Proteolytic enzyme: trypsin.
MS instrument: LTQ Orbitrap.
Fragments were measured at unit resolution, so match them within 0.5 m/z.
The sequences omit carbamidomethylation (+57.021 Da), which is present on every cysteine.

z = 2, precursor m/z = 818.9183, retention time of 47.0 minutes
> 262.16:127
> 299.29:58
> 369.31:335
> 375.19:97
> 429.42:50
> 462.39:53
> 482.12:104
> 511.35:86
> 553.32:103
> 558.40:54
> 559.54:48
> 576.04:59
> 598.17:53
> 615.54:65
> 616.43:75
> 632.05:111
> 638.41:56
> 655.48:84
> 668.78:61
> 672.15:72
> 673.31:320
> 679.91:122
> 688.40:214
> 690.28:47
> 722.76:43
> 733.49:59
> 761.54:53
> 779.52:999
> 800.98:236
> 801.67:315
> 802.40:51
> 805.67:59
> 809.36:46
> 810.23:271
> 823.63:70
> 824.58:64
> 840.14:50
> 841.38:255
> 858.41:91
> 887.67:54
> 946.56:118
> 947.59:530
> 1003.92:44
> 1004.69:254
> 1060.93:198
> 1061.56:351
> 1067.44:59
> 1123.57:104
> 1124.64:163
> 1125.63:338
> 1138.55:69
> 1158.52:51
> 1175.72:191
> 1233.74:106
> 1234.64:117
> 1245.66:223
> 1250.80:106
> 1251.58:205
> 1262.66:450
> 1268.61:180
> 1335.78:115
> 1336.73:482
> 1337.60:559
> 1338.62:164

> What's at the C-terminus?
Residue: lysine (K).

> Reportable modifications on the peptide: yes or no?
Yes. Present: a heavy SILAC label on K16.

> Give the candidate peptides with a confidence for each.
FNISNGGPAPEAITDK(+6)
Reliability: firm, 99%

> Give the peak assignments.
369.31 (y3), 553.32 (y5), 779.52 (y7), 947.59 (y9), 1004.69 (y10), 1061.56 (y11), 1175.72 (y12), 1262.66 (y13), 632.05 (y13++), 688.40 (y14++), 262.16 (b2), 375.19 (b3), 462.39 (b4), 690.28 (b7), 858.41 (b9), 1268.61 (b13), 761.54 (y7-H2O), 1245.66 (y13-NH3), 558.40 (b5-H2O), 616.43 (b6-NH3), 673.31 (b7-NH3), 841.38 (b9-NH3), 1138.55 (b12-NH3), 1251.58 (b13-NH3), 810.23 (precursor-H2O++)

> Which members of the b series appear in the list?
b2, b3, b4, b7, b9 and b13.

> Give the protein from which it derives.
Phosphoglucomutase-1 (Pgm1, Q9D0F9), residues 131 to 146.

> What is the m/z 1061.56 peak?
What appears at m/z 1061.56 is y11, namely the last 11 residues (GGPAPEAITDK), charge 1+.

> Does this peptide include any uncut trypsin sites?
Missed sites: 0.